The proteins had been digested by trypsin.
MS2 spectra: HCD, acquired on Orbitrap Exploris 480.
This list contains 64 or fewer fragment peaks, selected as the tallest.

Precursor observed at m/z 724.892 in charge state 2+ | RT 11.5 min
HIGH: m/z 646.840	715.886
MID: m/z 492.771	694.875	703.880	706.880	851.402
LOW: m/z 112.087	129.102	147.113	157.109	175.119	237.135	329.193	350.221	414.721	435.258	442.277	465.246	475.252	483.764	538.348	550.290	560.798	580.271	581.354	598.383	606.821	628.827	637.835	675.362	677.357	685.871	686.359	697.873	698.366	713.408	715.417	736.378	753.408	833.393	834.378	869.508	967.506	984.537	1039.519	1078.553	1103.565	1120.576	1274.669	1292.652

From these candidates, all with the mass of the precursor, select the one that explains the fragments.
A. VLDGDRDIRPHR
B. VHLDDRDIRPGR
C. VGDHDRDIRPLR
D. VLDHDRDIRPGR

VHLDDRDIRPGR (B). The number of matched b and y ions is 4 for A, 21 for B, 5 for C and 17 for D.

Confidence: 0.99
Explained peaks:
| m/z | ion |
|---|---|
| 112.09 | immonium R-NH3 |
| 157.11 | y1-H2O |
| 175.12 | y1 |
| 237.14 | b2 |
| 329.19 | y3 |
| 350.22 | b3 |
| 435.26 | y7^2+ |
| 465.25 | b4 |
| 483.76 | y8-H2O^2+ |
| 492.77 | y8^2+ |
| 550.29 | y9^2+ |
| 560.80 | b9^2+ |
| 580.27 | b5 |
| 581.35 | y5-NH3 |
| 598.38 | y5 |
| 606.82 | y10^2+ |
| 628.83 | b11-H2O^2+ |
| 637.84 | b11^2+ |
| 675.36 | y11^2+ |
| 713.41 | y6 |
| 715.89 | precursor-H2O^2+ |
| 736.38 | b6 |
| 833.39 | b7-H2O |
| 834.38 | b7-NH3 |
| 851.40 | b7 |
| 869.51 | y7 |
| 967.51 | y8-NH3 |
| 984.54 | y8 |
| 1103.57 | b9-NH3 |
| 1120.58 | b9 |
| 1274.67 | b11 |